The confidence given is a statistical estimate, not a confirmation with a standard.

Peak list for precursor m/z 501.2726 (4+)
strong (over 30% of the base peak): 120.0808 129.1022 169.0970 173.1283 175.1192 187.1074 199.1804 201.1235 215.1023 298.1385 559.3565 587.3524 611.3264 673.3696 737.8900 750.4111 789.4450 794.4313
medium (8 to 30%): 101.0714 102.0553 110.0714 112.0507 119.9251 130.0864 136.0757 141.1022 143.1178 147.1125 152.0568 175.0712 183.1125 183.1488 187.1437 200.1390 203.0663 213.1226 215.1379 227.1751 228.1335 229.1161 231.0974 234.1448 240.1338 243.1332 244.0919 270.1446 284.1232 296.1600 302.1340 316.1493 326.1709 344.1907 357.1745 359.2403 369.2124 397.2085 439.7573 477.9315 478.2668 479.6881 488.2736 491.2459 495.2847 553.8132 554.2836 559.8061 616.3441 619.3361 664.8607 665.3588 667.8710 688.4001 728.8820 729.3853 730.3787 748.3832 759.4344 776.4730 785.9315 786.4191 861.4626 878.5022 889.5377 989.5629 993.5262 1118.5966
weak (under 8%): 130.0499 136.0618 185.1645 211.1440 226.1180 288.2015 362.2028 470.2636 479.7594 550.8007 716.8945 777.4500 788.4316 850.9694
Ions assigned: 147.1125 [y1], 234.1448 [y2], 362.2028 [y3], 491.2459 [y4], 619.3361 [y5], 748.3832 [y6], 861.4626 [y7], 989.5629 [y8], 495.2847 [y8^2], 1118.5966 [y9], 559.8061 [y9^2], 616.3441 [y10^2], 673.3696 [y11^2], 737.8900 [y12^2], 794.4313 [y13^2], 850.9694 [y14^2], 215.1023 [b2], 302.1340 [b3], 129.1022 [y1-18], 130.0864 [y1-17], 344.1907 [y3-18], 730.3787 [y6-18], 550.8007 [y9-18^2], 664.8607 [y11-17^2], 728.8820 [y12-18^2], 284.1232 [b3-18], 397.2085 [b4-18], 187.1074 [a2], 298.1385 [int(DSL-18)], 316.1493 [int(DSL)], 357.1745 [int(LEN)], 470.2636 [int(LLEN)], 101.0714 [immonium Q], 102.0553 [immonium E], 665.3588 [y11-17^2+i], 729.3853 [y12-18^2+i]
Ranked matches:
* VDSLLENLEKIEKEQSK - very high
Mods: none
Formula: C86H148N22O32
Theoretical neutral mass: 2001.0630 Da
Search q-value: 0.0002
Order taken from the database: V1-D2

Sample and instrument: Species of origin: Homo sapiens. Proteolysis: trypsin. The mass spectrometer used was Q Exactive, with HCD as the fragmentation method.